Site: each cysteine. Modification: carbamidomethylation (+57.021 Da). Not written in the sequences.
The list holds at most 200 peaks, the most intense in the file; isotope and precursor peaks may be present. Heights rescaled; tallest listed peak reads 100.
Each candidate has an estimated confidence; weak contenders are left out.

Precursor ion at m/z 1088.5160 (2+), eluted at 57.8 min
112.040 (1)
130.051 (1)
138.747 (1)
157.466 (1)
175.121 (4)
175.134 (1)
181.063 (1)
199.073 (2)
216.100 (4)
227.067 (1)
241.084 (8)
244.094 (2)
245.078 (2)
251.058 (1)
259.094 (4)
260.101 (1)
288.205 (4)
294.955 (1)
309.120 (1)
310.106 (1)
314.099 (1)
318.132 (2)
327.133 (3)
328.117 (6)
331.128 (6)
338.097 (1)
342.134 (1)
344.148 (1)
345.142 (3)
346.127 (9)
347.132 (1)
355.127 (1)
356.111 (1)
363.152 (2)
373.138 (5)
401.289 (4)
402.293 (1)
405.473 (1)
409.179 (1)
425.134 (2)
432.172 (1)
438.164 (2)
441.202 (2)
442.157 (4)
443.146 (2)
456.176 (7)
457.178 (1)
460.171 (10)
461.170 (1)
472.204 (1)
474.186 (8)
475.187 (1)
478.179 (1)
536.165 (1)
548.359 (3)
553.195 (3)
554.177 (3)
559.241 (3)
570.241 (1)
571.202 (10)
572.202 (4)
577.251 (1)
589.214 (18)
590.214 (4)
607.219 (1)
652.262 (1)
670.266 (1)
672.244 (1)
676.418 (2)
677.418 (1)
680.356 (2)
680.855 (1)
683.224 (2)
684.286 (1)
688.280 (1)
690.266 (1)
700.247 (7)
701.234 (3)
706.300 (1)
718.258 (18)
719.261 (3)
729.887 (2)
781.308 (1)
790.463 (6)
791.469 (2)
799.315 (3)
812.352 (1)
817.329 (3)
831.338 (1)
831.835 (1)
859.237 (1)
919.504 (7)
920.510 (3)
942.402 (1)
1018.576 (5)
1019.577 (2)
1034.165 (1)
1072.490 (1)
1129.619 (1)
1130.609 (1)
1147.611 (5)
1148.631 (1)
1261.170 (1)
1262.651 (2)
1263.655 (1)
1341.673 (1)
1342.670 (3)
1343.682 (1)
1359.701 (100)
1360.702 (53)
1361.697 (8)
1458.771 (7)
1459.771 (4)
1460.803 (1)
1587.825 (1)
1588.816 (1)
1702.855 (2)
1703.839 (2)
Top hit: (ac)-SESQDEVPDEVENQFILR
Match probability: 0.99
Could also be: none
Molecular formula: C92H142N24O37; Monoisotopic mass: 2174.9968 Da; Precursor mass error: +9.5 ppm; Explained intensity: 89%; Protein's organism: Homo sapiens; Precursor neutral mass: 2175.017 Da; Residues whose order the peaks leave open: none
What each peak is: 175.12 = y1, 288.21 = y2, 401.29 = y3, 548.36 = y4, 676.42 = y5, 790.46 = y6, 919.50 = y7, 1018.58 = y8, 1147.61 = y9, 1262.65 = y10, 1359.70 = y11, 680.36 = y11^2, 1458.77 = y12, 729.89 = y12^2, 1587.83 = y13, 1702.86 = y14, 130.05 = b1, 259.09 = b2, 346.13 = b3, 474.19 = b4, 589.21 = b5, 718.26 = b6, 817.33 = b7, 1129.62 = y9-18, 1342.67 = y11-17, 241.08 = b2-18, 328.12 = b3-18, 456.18 = b4-18, 571.20 = b5-18, 700.25 = b6-18, 701.23 = b6-17, 799.32 = b7-18, 318.13 = a3, 690.27 = a6, 216.10 = internal SQ, 227.07 = internal DE-18, 244.09 = internal QD, 245.08 = internal DE, 327.13 = internal ESQ-18, 331.13 = internal SQD, 342.13 = internal PDE, 344.15 = internal DEV, 345.14 = internal ESQ, 355.13 = internal QDE-18, 373.14 = internal QDE, 441.20 = internal DEVP, 460.17 = internal ESQD, 472.20 = internal QDEV, 570.24 = internal PDEVE, 684.29 = internal PDEVEN, 347.13 = b3 isotope, 402.29 = y3 isotope, 457.18 = b4-18 isotope, 461.17 = internal ESQD isotope, 475.19 = b4 isotope, 572.20 = b5-18 isotope, 590.21 = b5 isotope, 677.42 = y5 isotope, 680.86 = y11^2 isotope, 719.26 = b6 isotope, 791.47 = y6 isotope, 920.51 = y7 isotope, 1019.58 = y8 isotope, 1263.66 = y10 isotope, 1343.68 = y11-17 isotope, 1360.70 = y11 isotope, 1361.70 = y11 2nd isotope, 1459.77 = y12 isotope, 1588.82 = y13 isotope

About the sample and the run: The sample comes from Homo sapiens. Acquired with HCD fragmentation.